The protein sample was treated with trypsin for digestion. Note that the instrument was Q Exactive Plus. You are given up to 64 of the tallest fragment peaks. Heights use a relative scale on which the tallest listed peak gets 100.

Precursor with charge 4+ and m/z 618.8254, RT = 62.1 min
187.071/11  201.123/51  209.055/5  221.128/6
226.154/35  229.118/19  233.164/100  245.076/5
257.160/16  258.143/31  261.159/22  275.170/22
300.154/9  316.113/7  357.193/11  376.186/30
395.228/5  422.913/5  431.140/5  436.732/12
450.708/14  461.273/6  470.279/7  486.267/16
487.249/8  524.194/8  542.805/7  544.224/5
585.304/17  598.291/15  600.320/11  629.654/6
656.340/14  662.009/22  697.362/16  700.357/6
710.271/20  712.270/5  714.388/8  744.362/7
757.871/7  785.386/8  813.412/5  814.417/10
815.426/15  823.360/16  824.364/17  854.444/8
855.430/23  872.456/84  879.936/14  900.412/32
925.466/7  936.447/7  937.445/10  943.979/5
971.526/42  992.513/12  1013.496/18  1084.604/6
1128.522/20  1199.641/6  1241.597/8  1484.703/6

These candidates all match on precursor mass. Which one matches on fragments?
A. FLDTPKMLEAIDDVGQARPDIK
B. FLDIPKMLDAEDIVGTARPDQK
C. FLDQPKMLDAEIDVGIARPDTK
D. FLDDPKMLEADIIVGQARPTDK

B, sequence FLDIPKMLDAEDIVGTARPDQK. The b and y ion matches total 2 for A, 22 for B, 3 for C and 9 for D.

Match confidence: very strong
Marked peaks:
187.071	internal DA
201.123	internal LD-CO
226.154	internal PK
229.118	internal LD
233.164	a2
245.076	internal ED
257.160	y2-H2O
258.143	y2-NH3
261.159	b2
275.170	y2
300.154	internal LDA
316.113	internal DAE
357.193	internal PKM
376.186	b3
431.140	internal DAED
436.732	y8^2
470.279	internal IPKM
486.267	y9^2
487.249	y4
542.805	y10^2
585.304	internal PKMLD
600.320	y11^2
629.654	y17^3
656.340	internal PKMLDA
662.009	y18^3
697.362	y6-NH3
700.357	y13^2
714.388	y6
757.871	y14^2
814.417	y15^2
815.426	y7
854.444	y8-H2O
855.430	y8-NH3
872.456	y8
879.936	b16^2
943.979	y17^2
971.526	y9
992.513	y18^2
1084.604	y10
1199.641	y11